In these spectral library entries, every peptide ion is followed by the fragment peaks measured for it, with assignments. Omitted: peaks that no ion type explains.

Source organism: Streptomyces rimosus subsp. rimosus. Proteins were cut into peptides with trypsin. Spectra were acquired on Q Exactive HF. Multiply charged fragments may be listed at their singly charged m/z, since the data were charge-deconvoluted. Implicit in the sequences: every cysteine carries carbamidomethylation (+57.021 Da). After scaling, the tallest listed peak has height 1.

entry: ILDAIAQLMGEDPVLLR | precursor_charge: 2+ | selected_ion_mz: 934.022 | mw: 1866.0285
# mass/charge | Int. | ion
157.134 | 0.04 | AI-CO internal
169.134 | 0.02 | PV-CO internal
175.120 | 0.15 | y1+
185.129 | 0.06 | AI internal
187.072 | 0.04 | DA internal
197.129 | 0.03 | PV internal
199.181 | 0.10 | a2+
200.103 | 0.03 | AQ internal
227.176 | 0.09 | b2+
229.119 | 0.04 | LD internal
242.151 | 0.02 | QL internal
256.167 | 0.02 | AIA internal
288.204 | 0.04 | y2+
300.156 | 0.29 | LDA internal
313.188 | 0.07 | IAQ internal
342.203 | 0.25 | b3+
371.193 | 0.11 | DAIA internal
385.246 | 0.12 | a4+
401.289 | 0.06 | y3+
413.241 | 0.36 | b4+
426.275 | 0.02 | IAQL internal
498.331 | 0.05 | a5+
526.329 | 0.07 | b5+
580.387 | 0.02 | y5-NH3+
597.411 | 1.00 | y5+
712.440 | 0.09 | y6+
725.426 | 0.08 | b7+
838.511 | 0.03 | b8+
841.484 | 0.05 | y7+
898.502 | 0.37 | y8+
1029.543 | 0.48 | y9+
1142.629 | 0.33 | y10+
1253.667 | 0.10 | y11-NH3+
1270.689 | 0.27 | y11+
1341.726 | 0.60 | y12+
1454.807 | 0.10 | y13+
1640.875 | 0.05 | y15+
ID confidence: 0.99

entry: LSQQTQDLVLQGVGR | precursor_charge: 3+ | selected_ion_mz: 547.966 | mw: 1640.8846
# mass/charge | Int. | ion
158.092 | 0.08 | y1-NH3+
173.129 | 0.05 | a2+
175.119 | 0.31 | y1+
185.165 | 0.09 | LV-CO internal
201.123 | 0.09 | b2+
213.160 | 0.04 | LV internal
215.114 | 0.07 | y2-NH3+
232.140 | 0.14 | y2+
242.150 | 0.08 | LQ internal
244.093 | 0.04 | QD internal
257.124 | 0.07 | QQ internal
329.183 | 0.04 | b3+
331.209 | 0.05 | y3+
340.160 | 0.04 | QQT-H2O internal
344.158 | 0.06 | SQQ internal
345.140 | 0.07 | TQD internal
358.175 | 0.08 | QQT internal
371.201 | 0.05 | y4-NH3+
388.231 | 0.73 | y4+
457.242 | 0.07 | b4+
499.264 | 0.29 | y5-NH3+
516.291 | 0.67 | y5+
558.291 | 0.04 | b5+
629.375 | 1.00 | y6+
686.345 | 0.07 | b6+
728.449 | 0.42 | y7+
783.362 | 0.12 | b7-H2O+
801.377 | 0.34 | b7+
897.439 | 0.10 | b8-NH3+
ID confidence: 0.99